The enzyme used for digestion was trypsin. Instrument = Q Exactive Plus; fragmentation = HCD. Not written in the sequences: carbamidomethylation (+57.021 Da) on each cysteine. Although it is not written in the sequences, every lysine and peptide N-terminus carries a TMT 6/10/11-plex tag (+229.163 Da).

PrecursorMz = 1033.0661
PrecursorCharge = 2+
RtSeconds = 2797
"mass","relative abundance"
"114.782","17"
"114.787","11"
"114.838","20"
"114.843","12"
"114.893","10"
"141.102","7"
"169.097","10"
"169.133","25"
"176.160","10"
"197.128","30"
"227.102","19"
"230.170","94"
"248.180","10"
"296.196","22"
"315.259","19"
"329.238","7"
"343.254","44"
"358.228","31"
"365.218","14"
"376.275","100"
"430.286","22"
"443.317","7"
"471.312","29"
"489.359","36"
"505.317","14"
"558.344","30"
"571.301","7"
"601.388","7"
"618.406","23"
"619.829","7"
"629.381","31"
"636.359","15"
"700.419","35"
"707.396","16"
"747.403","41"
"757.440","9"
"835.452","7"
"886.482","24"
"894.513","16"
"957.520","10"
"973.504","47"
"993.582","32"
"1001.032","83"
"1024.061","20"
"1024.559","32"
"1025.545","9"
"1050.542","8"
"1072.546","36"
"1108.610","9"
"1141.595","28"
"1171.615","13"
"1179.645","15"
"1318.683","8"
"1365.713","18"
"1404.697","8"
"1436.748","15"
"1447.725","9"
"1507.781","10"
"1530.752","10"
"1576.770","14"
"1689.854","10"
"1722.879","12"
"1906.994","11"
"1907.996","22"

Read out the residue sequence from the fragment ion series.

The uncharged mass of the precursor at m/z 1033.0661 (2+) is 2064.118 Da.

We read the y series from the C-terminus, starting from water plus a proton (19.018):
y1 376.275: +357.257 = K(+229.16)
y2 489.359: +113.084 = L/I
y3 618.406: +129.047 = E
y5 894.513: +276.107 = a gap consistent with E + F
y6 993.582: +99.069 = V
y7 1108.610: +115.028 = D
y8 1179.645: +71.035 = A
y? 1365.713: +186.068 = a gap consistent with W, or A + D, or E + G
y? 1436.748: +71.035 = A
y? 1507.781: +71.033 = A
y? 1722.879: +215.098 = a gap consistent with N + T, or Q + S
End of the y ladder to MH+: 342.25 = L/I with the terminal +229.16

b ions, from the N-terminus, starting at a proton (1.007):
b1 343.254: +342.247 = L/I with the terminal +229.16
b2 430.286: +87.032 = S
b3 558.344: +128.058 = Q
b4 629.381: +71.037 = A
b5 700.419: +71.038 = A
b6 757.440: +57.021 = G
b7 886.482: +129.042 = E
b8 957.520: +71.038 = A
b9 1072.546: +115.026 = D
b10 1171.615: +99.069 = V
b11 1318.683: +147.068 = F
b12 1447.725: +129.042 = E
b13 1576.770: +129.045 = E
b14 1689.854: +113.084 = L/I
From the last b ion up to MH+ less water: 357.26 = K(+229.16)

The peptide in the match is LSQAAGEADVFEEIK, at 2064.114 Da by calculation. The masses do not tell L from I, so that choice is not read from the ladders.

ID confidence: near certain, 99%
Annotated peaks:
mz,ion
376.275,y1
489.359,y2
618.406,y3
894.513,y5
993.582,y6
1108.610,y7
1179.645,y8
1365.713,y10
1436.748,y11
1507.781,y12
1722.879,y14
343.254,b1
430.286,b2
558.344,b3
629.381,b4
700.419,b5
757.440,b6
886.482,b7
957.520,b8
1072.546,b9
1171.615,b10
1318.683,b11
1447.725,b12
1576.770,b13
1689.854,b14
315.259,a1
601.388,a4
1024.061,precursor-H2O++
1024.559,precursor-NH3++
230.170,intact tag